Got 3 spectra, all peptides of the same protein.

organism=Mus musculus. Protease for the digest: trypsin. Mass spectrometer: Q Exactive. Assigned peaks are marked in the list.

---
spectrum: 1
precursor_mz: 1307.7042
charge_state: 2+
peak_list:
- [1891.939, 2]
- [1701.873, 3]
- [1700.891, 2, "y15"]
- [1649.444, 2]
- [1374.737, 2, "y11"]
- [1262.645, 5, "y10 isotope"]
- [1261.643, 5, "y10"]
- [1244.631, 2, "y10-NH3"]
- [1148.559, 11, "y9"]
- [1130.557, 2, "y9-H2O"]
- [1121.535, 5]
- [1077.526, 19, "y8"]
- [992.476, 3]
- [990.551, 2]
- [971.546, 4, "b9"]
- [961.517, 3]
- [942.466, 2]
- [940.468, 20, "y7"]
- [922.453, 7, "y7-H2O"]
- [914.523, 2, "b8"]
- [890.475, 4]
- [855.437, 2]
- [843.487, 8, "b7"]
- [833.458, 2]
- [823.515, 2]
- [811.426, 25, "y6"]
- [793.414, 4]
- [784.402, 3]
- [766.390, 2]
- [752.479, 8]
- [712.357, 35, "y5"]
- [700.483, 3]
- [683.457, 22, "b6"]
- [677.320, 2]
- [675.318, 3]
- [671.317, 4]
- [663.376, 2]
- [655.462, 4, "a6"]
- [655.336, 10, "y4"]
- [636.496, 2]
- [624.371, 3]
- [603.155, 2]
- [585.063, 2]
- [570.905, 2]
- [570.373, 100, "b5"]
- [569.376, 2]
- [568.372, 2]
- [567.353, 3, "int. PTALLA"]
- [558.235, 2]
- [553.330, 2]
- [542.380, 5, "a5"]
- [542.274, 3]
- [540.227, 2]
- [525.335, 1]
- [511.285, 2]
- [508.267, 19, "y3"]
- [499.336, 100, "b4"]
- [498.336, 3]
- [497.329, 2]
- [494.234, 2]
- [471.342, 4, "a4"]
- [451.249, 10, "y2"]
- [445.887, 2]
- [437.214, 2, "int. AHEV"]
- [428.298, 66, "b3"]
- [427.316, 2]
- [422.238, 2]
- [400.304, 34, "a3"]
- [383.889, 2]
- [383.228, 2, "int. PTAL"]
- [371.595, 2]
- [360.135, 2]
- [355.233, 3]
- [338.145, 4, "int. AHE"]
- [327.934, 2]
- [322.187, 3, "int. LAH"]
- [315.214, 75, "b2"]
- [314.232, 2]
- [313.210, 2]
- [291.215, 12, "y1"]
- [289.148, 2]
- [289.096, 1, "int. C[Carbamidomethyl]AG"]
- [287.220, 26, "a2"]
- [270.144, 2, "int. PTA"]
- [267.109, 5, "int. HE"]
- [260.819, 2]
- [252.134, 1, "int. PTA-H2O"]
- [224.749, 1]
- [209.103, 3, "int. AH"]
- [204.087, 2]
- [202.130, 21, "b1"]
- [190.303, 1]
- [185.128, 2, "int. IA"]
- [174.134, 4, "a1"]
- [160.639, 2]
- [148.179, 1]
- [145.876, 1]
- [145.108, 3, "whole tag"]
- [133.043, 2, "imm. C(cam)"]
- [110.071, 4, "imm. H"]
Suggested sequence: [iTRAQ4plex]-GLIAAIC[Carbamidomethyl]AGPTALLAHEVGFGC[Carbamidomethyl]K[iTRAQ4plex], 99%

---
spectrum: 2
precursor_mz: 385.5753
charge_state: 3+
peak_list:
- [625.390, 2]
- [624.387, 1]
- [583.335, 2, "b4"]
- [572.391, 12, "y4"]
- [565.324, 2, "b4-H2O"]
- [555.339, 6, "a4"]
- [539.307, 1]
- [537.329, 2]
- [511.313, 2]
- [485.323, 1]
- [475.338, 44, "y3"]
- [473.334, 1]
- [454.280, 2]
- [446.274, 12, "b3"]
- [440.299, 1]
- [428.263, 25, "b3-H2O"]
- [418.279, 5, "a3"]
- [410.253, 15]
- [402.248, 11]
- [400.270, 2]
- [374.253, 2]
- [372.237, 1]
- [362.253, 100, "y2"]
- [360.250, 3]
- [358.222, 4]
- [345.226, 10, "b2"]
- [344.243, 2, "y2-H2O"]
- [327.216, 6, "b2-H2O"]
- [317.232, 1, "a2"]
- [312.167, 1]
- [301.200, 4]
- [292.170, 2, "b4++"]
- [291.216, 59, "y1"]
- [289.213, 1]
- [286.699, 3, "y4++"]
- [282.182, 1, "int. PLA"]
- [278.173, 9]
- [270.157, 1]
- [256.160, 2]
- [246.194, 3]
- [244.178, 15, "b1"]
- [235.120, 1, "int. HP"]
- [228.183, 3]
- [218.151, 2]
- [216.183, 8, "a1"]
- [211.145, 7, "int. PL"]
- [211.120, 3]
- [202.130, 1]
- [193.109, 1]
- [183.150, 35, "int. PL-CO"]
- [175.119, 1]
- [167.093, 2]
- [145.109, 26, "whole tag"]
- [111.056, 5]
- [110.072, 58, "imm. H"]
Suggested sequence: [iTRAQ4plex]-VTTHPLAK[iTRAQ4plex], 99%

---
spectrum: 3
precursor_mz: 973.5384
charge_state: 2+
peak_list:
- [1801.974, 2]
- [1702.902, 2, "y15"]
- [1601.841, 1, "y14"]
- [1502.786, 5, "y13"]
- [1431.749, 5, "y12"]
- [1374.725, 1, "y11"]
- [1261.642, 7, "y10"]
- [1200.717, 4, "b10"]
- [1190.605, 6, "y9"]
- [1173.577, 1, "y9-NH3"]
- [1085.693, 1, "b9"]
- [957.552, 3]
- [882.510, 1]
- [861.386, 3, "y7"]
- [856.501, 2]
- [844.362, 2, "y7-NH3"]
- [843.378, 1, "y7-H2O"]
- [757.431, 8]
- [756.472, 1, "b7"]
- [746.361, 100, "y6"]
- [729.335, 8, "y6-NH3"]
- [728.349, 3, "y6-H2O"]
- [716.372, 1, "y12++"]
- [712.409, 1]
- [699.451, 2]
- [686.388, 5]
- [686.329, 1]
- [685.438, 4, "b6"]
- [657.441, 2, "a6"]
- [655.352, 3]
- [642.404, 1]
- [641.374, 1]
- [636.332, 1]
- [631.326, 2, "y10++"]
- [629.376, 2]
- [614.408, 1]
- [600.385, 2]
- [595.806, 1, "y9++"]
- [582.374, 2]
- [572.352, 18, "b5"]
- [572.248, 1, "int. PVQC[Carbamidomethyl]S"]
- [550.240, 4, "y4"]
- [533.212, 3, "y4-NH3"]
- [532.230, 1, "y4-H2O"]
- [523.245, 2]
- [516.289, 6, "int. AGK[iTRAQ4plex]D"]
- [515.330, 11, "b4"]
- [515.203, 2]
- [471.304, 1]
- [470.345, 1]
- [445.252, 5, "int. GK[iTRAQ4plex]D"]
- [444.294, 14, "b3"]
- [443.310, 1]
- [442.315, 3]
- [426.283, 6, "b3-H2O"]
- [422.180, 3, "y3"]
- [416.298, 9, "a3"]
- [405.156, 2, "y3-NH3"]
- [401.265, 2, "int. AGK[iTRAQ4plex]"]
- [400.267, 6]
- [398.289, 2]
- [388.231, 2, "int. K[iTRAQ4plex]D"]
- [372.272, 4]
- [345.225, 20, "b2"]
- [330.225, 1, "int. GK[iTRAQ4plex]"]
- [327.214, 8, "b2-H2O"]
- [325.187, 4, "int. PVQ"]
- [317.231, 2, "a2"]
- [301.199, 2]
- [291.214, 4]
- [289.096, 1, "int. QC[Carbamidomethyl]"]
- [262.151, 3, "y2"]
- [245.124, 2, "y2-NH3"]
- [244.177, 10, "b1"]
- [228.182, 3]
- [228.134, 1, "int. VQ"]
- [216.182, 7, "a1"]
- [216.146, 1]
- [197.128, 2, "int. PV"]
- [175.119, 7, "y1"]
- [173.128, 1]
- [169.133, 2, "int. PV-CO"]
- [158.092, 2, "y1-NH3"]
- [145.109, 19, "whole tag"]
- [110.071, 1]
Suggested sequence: [iTRAQ4plex]-VTVAGLAGK[iTRAQ4plex]DPVQC[Carbamidomethyl]SR, 99%

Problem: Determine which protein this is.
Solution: Parkinson disease protein 7 homolog (Park7, Q99LX0).

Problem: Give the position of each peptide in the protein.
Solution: VTVAGLAGKDPVQCSR (33-48), GLIAAICAGPTALLAHEVGFGCK (100-122), VTTHPLAK (123-130).

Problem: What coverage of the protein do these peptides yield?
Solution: 47 of 189 residues (25%).